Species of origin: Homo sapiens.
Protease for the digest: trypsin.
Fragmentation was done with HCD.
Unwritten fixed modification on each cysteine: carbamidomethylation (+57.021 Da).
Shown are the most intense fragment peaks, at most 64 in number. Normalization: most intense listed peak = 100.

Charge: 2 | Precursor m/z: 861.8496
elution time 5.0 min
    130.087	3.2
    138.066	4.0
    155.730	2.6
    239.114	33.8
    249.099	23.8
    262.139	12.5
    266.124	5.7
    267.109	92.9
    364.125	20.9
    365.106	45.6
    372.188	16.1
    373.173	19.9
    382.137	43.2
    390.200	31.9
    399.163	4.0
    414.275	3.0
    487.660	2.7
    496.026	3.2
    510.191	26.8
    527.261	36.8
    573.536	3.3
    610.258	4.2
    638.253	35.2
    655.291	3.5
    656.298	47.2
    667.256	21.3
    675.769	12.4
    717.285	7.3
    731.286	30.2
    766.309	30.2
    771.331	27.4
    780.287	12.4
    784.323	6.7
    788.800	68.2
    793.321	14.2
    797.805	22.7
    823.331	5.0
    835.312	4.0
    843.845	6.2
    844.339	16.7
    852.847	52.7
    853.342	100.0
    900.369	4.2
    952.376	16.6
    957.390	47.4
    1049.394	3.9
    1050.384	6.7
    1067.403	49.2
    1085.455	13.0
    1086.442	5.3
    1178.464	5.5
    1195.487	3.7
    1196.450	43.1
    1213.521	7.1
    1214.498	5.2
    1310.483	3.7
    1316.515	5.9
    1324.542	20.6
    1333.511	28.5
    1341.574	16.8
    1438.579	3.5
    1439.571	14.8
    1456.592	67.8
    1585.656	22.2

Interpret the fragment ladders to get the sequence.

Precursor m/z 861.8496 at 2+ works out to 1721.685 Da neutral mass.

We read the y series from the C-terminus, starting from water plus a proton (19.018):
y2 262.139: +243.121 = perhaps D + K, or R + S (order unknown)
y3 390.200: +128.061 = Q
y4 527.261: +137.061 = H
y5 656.298: +129.037 = E
y6 771.331: +115.033 = D
y7 900.369: +129.038 = E
y8 957.390: +57.021 = G
y9 1085.455: +128.065 = Q
y10 1213.521: +128.066 = Q
y11 1341.574: +128.053 = Q
y12 1456.592: +115.018 = D
How far from the last y ion to MH+? 266.10 = perhaps E + H (order unknown)

The b ladder begins at 1.007 (a proton) and is read from the N-terminus:
b2 267.109: +266.102 = perhaps E + H (order unknown)
b3 382.137: +115.028 = D
b4 510.191: +128.054 = Q
b5 638.253: +128.062 = Q
b6 766.309: +128.056 = Q
b7 823.331: +57.022 = G
b8 952.376: +129.045 = E
b9 1067.403: +115.027 = D
b10 1196.450: +129.047 = E
b11 1333.511: +137.061 = H
Subtract the last b ion from the whole peptide (MH+, less water): 371.17 = a stretch that the mass alone does not identify

Reading, N- to C-terminus: <gap 266.102>DQQQGEDEHQ<gap 243.121> (unresolved stretches are given as masses).

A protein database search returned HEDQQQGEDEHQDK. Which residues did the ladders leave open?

HE weighs 266.102, for the gap of 266.102.
DK weighs 243.122, for the gap of 243.121.
Its calculated mass is 1721.688 Da, and the precursor gives 1721.685.

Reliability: 0.99
Peak labels:
130.09	y_1-NH3
239.11	a_2
249.10	b_2-H2O
262.14	y_2
266.12	internal HQ
267.11	b_2
364.13	b_3-H2O
372.19	y_3-H2O
373.17	y_3-NH3
382.14	b_3
390.20	y_3
510.19	b_4
527.26	y_4
610.26	a_5
638.25	b_5
656.30	y_5
667.26	b_11++
731.29	b_12++
766.31	b_6
771.33	y_6
780.29	b_13-NH3++
784.32	y_13-H2O++
788.80	b_13++
793.32	y_13++
823.33	b_7
852.85	parent-H2O++
853.34	parent-NH3++
900.37	y_7
952.38	b_8
957.39	y_8
1049.39	b_9-H2O
1050.38	b_9-NH3
1067.40	b_9
1085.46	y_9
1195.49	y_10-H2O
1196.45	b_10
1213.52	y_10
1324.54	y_11-NH3
1333.51	b_11
1341.57	y_11
1438.58	y_12-H2O
1439.57	y_12-NH3
1456.59	y_12
1585.66	y_13